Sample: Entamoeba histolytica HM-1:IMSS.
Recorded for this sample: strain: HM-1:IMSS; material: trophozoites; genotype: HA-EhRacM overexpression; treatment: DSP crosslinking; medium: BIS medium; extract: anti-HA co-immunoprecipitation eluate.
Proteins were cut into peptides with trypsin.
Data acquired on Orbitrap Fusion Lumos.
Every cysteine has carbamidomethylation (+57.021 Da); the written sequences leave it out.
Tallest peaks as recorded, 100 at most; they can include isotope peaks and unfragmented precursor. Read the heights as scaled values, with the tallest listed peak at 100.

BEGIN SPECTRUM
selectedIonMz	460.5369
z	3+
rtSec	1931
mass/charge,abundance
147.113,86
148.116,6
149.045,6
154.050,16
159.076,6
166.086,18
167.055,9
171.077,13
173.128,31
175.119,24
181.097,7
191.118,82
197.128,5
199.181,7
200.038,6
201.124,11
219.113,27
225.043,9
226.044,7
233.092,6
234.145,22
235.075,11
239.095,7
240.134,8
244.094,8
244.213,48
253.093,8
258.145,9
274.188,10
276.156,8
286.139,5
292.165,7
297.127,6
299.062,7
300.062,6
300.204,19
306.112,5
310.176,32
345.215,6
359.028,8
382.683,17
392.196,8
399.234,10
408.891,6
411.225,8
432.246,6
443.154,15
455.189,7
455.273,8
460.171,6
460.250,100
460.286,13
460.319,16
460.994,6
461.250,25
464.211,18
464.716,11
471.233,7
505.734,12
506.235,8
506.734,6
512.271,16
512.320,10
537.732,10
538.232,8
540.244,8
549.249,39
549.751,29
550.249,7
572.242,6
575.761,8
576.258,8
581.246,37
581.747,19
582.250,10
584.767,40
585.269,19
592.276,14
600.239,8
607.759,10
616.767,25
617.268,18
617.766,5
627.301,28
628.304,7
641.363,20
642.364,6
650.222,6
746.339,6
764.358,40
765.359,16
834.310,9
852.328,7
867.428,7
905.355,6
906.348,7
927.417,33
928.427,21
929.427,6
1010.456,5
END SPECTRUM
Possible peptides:
  FASM[Oxidation]YHDTTYK: near certain
Formula: C62H86N14O20S
Theoretical neutral mass: 1378.5864 Da
Error: +1.8 ppm
Share of listed intensity explained: 52%
Bond coverage: 10 of 10
Protein: TLDc domain-containing protein (EHI_161900, C4M6N3)
Position in protein: 219-229
Observed mass: 1378.589 Da
Peak labels:
147.113 → y1
191.118 → a2
764.358 → y6
584.767 → y10-CH4SO 2+
549.249 → y9-CH4SO 2+
581.246 → y9 2+
927.417 → y7
310.176 → y2
549.751 → y9-CH4SO 2+ 13C
627.301 → y5
219.113 → b2
616.767 → y10 2+
928.427 → y7 13C
581.747 → y9 2+ 13C
585.269 → y10-CH4SO 2+ 13C
464.211 → y7 2+
617.268 → y10 2+ 13C
382.683 → y6 2+
765.359 → y6 13C
512.271 → y4
505.734 → y8-CH4SO 2+
464.716 → y7 2+ 13C
582.250 → y9 2+ 13C2
537.732 → y8 2+
607.759 → y10-H2O 2+
506.235 → y8-CH4SO 2+ 13C
411.225 → y3
538.232 → y8 2+ 13C
628.304 → y5 13C
550.249 → y9-CH4SO 2+ 13C2
292.165 → y2-H2O
455.189 → HDTT internal
572.242 → y9-H2O 2+
929.427 → y7 13C2
148.116 → y1 13C
506.734 → y8-CH4SO 2+ 13C2
617.766 → y10 2+ 13C2
1010.456 → y8-CH4SO
306.112 → ASM[Oxidation] internal